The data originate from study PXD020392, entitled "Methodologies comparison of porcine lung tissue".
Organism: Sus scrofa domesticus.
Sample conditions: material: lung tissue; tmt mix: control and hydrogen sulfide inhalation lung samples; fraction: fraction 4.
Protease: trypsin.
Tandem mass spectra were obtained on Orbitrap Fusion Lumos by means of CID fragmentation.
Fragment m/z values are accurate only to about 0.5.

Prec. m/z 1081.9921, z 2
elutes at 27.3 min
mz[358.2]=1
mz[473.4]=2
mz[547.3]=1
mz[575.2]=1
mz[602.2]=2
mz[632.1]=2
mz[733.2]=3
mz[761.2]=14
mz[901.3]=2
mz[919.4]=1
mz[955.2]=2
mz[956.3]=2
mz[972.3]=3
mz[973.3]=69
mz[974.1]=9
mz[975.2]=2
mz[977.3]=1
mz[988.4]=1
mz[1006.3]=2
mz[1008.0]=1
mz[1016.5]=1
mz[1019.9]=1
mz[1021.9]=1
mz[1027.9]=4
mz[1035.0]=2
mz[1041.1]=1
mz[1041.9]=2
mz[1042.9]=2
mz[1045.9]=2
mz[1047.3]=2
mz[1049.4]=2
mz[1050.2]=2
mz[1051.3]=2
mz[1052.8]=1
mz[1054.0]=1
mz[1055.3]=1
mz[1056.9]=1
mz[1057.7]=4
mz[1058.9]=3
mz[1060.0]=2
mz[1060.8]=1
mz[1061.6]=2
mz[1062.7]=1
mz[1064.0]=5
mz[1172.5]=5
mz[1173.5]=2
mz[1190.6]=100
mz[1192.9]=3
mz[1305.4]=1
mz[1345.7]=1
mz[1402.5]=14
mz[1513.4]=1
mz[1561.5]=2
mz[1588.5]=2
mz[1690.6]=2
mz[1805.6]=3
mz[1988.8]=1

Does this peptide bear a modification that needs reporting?
Yes. Modification list: a TMT 6/10/11-plex tag on the N-terminus and carbamidomethylation on C3.

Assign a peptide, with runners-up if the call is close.
* [+229.1629]-QGC[+57.0215]GEPDPSSTSEEQVAR, 99%

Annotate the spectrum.
1006.3 -> y9, 1190.6 -> y11, 1402.5 -> y13, 1805.6 -> y17, 761.2 -> b5, 973.3 -> b7, 1561.5 -> b13, 1172.5 -> y11-H2O, 956.3 -> b7-NH3, 733.2 -> a5

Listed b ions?
b5, b7 and b13.

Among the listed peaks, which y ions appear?
y9, y11, y13 and y17.